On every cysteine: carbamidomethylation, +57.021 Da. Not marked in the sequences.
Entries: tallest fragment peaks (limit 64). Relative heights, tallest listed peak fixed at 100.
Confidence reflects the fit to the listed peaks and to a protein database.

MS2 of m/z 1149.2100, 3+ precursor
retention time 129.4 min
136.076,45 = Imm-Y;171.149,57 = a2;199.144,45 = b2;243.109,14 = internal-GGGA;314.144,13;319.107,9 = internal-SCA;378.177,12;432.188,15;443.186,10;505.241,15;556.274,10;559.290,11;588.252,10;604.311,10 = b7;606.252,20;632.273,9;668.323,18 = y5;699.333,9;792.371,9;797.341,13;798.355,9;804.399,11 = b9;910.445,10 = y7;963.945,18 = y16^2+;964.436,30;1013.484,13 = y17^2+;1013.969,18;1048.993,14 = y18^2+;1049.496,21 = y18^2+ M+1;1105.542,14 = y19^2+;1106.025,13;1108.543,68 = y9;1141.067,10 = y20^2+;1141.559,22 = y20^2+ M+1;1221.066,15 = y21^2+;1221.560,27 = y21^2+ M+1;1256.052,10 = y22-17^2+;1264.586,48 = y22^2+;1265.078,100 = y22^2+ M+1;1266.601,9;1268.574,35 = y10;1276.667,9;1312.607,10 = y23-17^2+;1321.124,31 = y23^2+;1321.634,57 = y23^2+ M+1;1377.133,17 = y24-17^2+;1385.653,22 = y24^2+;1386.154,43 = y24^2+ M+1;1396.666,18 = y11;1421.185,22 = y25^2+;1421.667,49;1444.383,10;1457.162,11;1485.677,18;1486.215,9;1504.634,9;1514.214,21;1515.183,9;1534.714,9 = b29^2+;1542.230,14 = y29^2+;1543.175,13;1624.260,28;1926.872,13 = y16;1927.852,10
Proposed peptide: VVYGGGAAEISCALAVSQEADKCPTLEQYAMR at M+1 [low, 45%] or VVYGGGAAEISCALAVSQ(deam)EADKCPTLEQYAMR [very low, 25%]
Observed mass: 3444.608 Da (M+1 peak)

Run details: In terms of species, the sample is from Homo sapiens. The sample: strain: HEK293T; material: cells; genotype: 3x-FLAG-viperin overexpression; treatment: anti-FLAG pull-down; extract: anti-FLAG immunoprecipitation. The digesting enzyme was trypsin. The fragmentation method was HCD, and the measurements were made on Orbitrap Fusion.